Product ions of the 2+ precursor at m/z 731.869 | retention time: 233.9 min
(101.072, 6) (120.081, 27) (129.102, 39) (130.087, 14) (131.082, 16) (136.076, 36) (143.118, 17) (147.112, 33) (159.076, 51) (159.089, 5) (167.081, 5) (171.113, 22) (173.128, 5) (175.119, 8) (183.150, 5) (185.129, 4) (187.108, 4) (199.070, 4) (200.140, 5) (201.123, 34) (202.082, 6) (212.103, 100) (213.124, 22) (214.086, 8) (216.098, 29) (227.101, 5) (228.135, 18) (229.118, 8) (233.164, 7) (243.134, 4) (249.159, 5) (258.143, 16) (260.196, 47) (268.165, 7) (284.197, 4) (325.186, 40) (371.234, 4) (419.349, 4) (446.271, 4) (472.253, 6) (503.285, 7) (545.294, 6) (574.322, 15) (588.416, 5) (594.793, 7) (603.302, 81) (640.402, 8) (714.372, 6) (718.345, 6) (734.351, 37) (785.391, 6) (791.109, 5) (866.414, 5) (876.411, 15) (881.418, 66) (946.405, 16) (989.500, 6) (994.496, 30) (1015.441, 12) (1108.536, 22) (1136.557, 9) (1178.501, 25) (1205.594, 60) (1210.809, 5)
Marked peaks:
* 147.112 = y1+ +K
* 260.196 = y2+ +L
* 503.285 = y5+ +GAD
* 574.322 = y6+ +A
* 734.351 = y7+ +C[+57.0215]
* 881.418 = y8+ +F
* 994.496 = y9+ +I
* 1108.536 = y10+ +N
* 1205.594 = y11+ +P
* 603.302 = y11++
* 159.076 = b2+ +SA
* 258.143 = b3+ +V
* 129.102 = y1-H2O+
* 130.087 = y1-NH3+
* 594.793 = y11-NH3++
* 131.082 = a2+
* 143.118 = int(AV-CO)
* 171.113 = int(AV)
* 200.140 = int(NI-CO)
* 201.123 = int(DL-CO)
* 212.103 = int(PN)
* 228.135 = int(NI)
* 229.118 = int(DL)
* 268.165 = int(AVP)
* 325.186 = int(PNI)
* 472.253 = int(PNIF)
* 120.081 = immonium F
Plausible peptides: {"SAVPNIFC[+57.0215]AGADLK": "high"}
PTMs: carbamidomethylation on C8 | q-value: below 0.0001 | Precursor neutral mass: 1461.723 Da | Order taken from the database: S1-A2, G10-D12

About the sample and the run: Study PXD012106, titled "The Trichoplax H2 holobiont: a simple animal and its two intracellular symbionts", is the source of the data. The sample was obtained from Trichoplax sp. H2. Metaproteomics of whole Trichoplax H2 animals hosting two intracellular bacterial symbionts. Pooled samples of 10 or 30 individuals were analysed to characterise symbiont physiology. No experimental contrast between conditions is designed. Protease for the digest: trypsin. MS2 spectra: HCD, acquired on Q Exactive.